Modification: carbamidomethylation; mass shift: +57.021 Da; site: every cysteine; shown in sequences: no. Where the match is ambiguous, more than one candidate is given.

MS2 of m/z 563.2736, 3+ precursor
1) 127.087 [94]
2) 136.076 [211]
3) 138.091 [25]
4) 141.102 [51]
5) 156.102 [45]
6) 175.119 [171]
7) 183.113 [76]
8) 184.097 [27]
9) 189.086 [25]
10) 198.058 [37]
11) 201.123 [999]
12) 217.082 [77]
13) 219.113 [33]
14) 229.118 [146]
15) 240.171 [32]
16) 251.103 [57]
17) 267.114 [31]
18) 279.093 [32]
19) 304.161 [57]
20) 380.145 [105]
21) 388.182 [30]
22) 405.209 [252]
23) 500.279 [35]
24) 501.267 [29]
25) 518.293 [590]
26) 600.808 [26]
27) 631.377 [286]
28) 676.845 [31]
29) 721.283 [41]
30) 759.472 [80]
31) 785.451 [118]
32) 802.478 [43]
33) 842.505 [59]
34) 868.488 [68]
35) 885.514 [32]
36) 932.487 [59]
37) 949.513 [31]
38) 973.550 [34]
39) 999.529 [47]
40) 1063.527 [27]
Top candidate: DLTDYMM(+15.99)K(+43.01)ILTER - high
Modified residues: oxidation on M7 and carbamylation on K8
Bonds covered: 8 of 12
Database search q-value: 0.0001
Marked peaks: 136.076 [imm. Y], 175.119 [y1], 189.086 [int(TD-CO)], 201.123 [a2], 217.082 [int(TD)], 229.118 [b2], 304.161 [y2], 380.145 [int(TDY)], 388.182 [y3-NH3], 405.209 [y3], 500.279 [y4-H2O], 501.267 [y4-NH3], 518.293 [y4], 631.377 [y5], 721.283 [b6-H2O], 785.451 [y6-NH3], 802.478 [y6], 885.514 [y7-CH4SO], 932.487 [y7-NH3], 949.513 [y7], 1063.527 [y8-NH3]

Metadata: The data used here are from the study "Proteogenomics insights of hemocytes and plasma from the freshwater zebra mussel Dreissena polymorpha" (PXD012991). The biological source of the sample is Dreissena polymorpha. Proteolysis: trypsin. Instrument: Q Exactive.